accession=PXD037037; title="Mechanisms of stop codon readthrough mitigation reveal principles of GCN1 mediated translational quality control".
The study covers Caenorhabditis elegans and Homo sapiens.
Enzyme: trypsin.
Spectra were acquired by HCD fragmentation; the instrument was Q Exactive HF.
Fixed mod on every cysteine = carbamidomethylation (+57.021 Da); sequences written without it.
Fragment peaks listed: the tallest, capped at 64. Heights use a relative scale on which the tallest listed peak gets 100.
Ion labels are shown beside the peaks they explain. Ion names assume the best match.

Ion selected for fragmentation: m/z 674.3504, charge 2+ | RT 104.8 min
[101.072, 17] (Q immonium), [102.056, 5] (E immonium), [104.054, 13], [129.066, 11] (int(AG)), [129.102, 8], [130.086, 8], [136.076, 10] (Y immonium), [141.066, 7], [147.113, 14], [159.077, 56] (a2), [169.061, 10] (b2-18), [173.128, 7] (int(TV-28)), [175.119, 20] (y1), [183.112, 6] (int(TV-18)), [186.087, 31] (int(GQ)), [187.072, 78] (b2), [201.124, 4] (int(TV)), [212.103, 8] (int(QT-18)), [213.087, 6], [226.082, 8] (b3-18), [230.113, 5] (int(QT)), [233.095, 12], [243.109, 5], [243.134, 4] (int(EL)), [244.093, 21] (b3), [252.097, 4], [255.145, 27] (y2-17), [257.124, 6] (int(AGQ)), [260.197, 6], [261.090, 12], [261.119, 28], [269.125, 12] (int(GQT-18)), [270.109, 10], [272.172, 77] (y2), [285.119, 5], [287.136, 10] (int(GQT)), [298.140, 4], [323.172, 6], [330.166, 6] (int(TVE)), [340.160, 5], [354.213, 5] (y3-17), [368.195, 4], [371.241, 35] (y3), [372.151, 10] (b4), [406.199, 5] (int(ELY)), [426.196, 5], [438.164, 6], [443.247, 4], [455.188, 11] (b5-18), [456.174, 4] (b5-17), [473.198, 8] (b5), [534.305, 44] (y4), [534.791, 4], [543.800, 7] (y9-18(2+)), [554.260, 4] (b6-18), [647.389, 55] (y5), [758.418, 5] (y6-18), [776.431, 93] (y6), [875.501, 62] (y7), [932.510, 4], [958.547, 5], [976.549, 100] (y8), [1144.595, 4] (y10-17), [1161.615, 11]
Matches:
  DAGQTVELYVPR, 99%
Formula: C59H94N16O20 | Monoisotopic mass: 1346.6830 Da | Matched intensity: 82% | Backbone bonds with an ion: 10 of 11 | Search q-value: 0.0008 | Order taken from the database: D1-A2